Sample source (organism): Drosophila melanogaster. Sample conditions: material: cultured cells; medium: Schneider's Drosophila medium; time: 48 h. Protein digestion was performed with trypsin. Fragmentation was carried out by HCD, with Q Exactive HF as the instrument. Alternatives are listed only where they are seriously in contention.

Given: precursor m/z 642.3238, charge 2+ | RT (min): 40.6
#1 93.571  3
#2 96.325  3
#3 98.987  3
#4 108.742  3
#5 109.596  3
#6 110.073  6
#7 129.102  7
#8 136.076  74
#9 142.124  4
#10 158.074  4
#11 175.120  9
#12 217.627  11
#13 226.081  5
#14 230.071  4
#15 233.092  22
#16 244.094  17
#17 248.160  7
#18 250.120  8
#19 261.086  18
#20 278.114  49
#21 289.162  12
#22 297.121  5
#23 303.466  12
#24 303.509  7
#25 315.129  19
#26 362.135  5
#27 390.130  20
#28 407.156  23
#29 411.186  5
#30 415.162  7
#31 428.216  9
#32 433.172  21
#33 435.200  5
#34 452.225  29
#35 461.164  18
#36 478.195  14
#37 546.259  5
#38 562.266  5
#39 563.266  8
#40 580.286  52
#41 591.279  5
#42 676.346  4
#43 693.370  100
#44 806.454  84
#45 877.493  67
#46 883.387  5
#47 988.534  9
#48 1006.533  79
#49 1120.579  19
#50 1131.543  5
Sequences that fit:
1) YNEALLQYNR (0.99)
Molecular formula: C57H86N16O18
Monoisotopic mass: 1282.6306 Da
Precursor mass error: +1.9 ppm
Intensity explained: 81%
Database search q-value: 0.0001
Protein match: LD24721p (Sgt, Q9VJD4)
Residues: 132-141
Residues whose order the peaks leave open: none
Assigned peaks:
#1 93.571  3 <unknown>
#2 96.325  3 <unknown>
#3 98.987  3 <unknown>
#4 108.742  3 <unknown>
#5 109.596  3 <unknown>
#6 110.073  6 <unknown>
#7 129.102  7 <unknown>
#8 136.076  74 <imm Y>
#9 142.124  4 <unknown>
#10 158.074  4 <unknown>
#11 175.120  9 <y1>
#12 217.627  11 <unknown>
#13 226.081  5 <int(NE-18)>
#14 230.071  4 <unknown>
#15 233.092  22 <unknown>
#16 244.094  17 <int(NE)>
#17 248.160  7 <unknown>
#18 250.120  8 <a2>
#19 261.086  18 <b2-17>
#20 278.114  49 <b2>
#21 289.162  12 <y2>
#22 297.121  5 <int(NEA-18)>
#23 303.466  12 <unknown>
#24 303.509  7 <unknown>
#25 315.129  19 <int(NEA)>
#26 362.135  5 <unknown>
#27 390.130  20 <b3-17>
#28 407.156  23 <b3>
#29 411.186  5 <unknown>
#30 415.162  7 <unknown>
#31 428.216  9 <int(NEAL)>
#32 433.172  21 <unknown>
#33 435.200  5 <y3-17>
#34 452.225  29 <y3>
#35 461.164  18 <b4-17>
#36 478.195  14 <b4>
#37 546.259  5 <unknown>
#38 562.266  5 <unknown>
#39 563.266  8 <unknown>
#40 580.286  52 <y4>
#41 591.279  5 <b5>
#42 676.346  4 <y5-17>
#43 693.370  100 <y5>
#44 806.454  84 <y6>
#45 877.493  67 <y7>
#46 883.387  5 <unknown>
#47 988.534  9 <unknown>
#48 1006.533  79 <y8>
#49 1120.579  19 <y9>
#50 1131.543  5 <unknown>